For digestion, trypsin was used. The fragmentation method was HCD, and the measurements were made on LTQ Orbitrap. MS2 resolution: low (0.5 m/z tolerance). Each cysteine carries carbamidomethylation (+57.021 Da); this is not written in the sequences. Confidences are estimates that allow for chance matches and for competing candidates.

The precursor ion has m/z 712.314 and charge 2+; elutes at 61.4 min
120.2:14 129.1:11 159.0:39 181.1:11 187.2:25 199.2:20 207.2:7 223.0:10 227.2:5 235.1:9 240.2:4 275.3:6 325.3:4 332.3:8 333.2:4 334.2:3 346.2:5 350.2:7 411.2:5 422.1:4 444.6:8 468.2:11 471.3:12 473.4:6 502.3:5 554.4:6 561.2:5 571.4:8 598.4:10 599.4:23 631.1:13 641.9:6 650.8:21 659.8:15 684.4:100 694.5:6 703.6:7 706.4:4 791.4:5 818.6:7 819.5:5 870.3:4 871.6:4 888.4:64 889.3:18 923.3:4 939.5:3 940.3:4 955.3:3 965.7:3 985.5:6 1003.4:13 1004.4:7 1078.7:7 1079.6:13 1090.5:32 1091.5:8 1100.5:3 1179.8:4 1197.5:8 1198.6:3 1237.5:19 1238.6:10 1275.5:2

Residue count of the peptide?
The peptide has 12 residues.

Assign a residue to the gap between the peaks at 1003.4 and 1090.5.
Taking the difference yields 87.1, in agreement with serine (S), residue mass 87.0.

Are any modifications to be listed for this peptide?
No modification to report.

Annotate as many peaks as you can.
{"411.2": "y3", "468.2": "y4", "631.1": "y5", "791.4": "y6", "888.4": "y7", "444.6": "y7 2+", "1003.4": "y8", "502.3": "y8 2+", "1090.5": "y9", "1237.5": "y10", "187.2": "b2", "334.2": "b3", "129.1": "y1-H2O", "870.3": "y7-H2O", "659.8": "y11-H2O 2+", "159.0": "a2", "120.2": "imm. F", "889.3": "y7 iso1", "1004.4": "y8 iso1", "1091.5": "y9 iso1", "1238.6": "y10 iso1"}

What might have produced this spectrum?
1. SVFSDPCYGTYK (confidence 0.99)

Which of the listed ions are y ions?
y3, y4, y5, y6, y7, y8, y9 and y10.

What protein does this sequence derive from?
Uncharacterized protein isoform X1 (si:ch211-226h8.14, A0AC58IF52), residues 145 to 156; number of other genes with the same peptide: 4.